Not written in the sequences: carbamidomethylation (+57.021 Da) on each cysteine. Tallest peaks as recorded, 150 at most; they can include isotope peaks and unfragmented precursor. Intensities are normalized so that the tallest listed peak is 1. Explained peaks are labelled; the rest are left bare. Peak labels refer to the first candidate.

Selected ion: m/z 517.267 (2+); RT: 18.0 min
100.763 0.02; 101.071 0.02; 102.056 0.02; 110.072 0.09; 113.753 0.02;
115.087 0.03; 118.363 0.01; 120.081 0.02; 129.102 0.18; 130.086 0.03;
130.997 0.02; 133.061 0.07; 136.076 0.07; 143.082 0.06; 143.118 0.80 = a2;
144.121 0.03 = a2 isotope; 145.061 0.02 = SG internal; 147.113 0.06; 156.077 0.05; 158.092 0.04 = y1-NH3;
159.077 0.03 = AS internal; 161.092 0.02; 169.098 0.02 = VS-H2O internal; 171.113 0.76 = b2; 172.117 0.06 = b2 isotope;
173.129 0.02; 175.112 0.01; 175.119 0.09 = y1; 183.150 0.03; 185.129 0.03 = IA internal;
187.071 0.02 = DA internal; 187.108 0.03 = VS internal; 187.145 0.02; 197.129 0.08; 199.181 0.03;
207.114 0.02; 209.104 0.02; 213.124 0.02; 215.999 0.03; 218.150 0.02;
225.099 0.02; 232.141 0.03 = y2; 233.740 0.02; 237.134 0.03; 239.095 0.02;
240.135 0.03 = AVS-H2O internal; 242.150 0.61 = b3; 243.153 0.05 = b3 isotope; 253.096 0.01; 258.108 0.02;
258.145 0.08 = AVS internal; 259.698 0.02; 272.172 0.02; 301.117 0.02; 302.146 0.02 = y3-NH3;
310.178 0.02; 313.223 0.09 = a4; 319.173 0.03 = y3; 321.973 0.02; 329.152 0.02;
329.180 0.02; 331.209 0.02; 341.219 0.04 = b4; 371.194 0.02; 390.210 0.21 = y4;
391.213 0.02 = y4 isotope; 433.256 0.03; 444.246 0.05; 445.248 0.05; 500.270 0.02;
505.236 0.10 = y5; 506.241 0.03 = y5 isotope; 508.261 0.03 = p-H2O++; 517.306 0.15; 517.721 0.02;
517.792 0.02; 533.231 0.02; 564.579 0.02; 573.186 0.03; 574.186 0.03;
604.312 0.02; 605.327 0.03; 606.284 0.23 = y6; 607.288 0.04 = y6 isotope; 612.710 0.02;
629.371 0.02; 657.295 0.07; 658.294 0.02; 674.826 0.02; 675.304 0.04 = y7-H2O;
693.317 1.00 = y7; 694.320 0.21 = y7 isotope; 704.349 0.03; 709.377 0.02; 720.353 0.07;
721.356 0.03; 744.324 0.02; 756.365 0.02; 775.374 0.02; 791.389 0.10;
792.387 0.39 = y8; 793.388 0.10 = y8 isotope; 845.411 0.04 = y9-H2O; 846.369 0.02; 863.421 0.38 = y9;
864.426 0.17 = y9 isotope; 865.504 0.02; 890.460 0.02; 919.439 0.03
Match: GIAVSTDASGR
Match probability: 0.99
Explained intensity: 71%
Backbone bonds with an ion: 9 of 10
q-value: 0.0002
Protein: Phosphoribosylformylglycinamidine synthase subunit PurL (purL, P9WHL7)
Location: 481-491
Species: Mycobacterium tuberculosis
Neutral mass: 1032.519 Da
Order not fixed by the main ion series: G1-I2

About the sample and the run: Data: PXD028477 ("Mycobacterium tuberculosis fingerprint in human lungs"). The study's record names Homo sapiens and Mycobacterium tuberculosis H37Rv. The proteins were cleaved with trypsin. Acquired on Q Exactive HF-X.